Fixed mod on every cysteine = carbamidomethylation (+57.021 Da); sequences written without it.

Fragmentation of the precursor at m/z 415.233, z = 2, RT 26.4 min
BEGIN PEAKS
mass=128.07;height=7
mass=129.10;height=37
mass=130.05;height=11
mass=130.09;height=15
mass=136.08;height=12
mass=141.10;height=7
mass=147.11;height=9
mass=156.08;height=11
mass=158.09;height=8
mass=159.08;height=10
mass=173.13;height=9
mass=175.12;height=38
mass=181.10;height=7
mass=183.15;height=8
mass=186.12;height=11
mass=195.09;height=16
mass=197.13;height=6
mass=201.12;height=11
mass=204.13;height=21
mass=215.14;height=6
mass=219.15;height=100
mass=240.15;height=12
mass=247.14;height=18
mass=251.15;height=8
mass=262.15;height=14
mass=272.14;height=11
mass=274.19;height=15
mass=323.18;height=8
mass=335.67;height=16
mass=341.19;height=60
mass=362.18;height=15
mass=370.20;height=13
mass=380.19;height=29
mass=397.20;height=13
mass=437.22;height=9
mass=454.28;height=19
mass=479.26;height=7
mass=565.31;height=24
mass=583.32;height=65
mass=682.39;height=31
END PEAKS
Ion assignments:
| m/z | ion |
|---|---|
| 147.11 | y1 +K |
| 204.13 | y2 +G |
| 341.19 | y3 +H |
| 454.28 | y4 +I |
| 583.32 | y5 +E |
| 682.39 | y6 +V |
| 247.14 | b2 +FV |
| 129.10 | y1-H2O |
| 130.09 | y1-NH3 |
| 186.12 | y2-H2O |
| 323.18 | y3-H2O |
| 565.31 | y5-H2O |
| 219.15 | a2 |
| 195.09 | internal HG |
| 251.15 | internal IH |
| 362.18 | internal EIH-H2O |
| 380.19 | internal EIH |
| 437.22 | internal EIHG |
| 479.26 | internal VEIH |
Best hit: FVEIHGK [0.99]
Chemical formula: C39H60N10O10; Calculated mass: 828.4494 Da; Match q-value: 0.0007; Source protein: Alpha-crystallin A chain (CRYAA, P02489); Organism: Homo sapiens; Measured neutral mass: 828.451 Da; Cleavage: one end was not made by the enzyme

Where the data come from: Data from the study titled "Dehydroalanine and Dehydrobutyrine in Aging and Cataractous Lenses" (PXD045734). Sample source (organism): Homo sapiens. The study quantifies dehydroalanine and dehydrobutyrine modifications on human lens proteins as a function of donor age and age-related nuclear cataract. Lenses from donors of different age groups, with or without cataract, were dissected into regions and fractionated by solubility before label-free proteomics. Sample conditions: material: lens fiber cells; extract: urea-insoluble fraction; lens region: inner nucleus. Digest: trypsin. Measured on Q Exactive (HCD).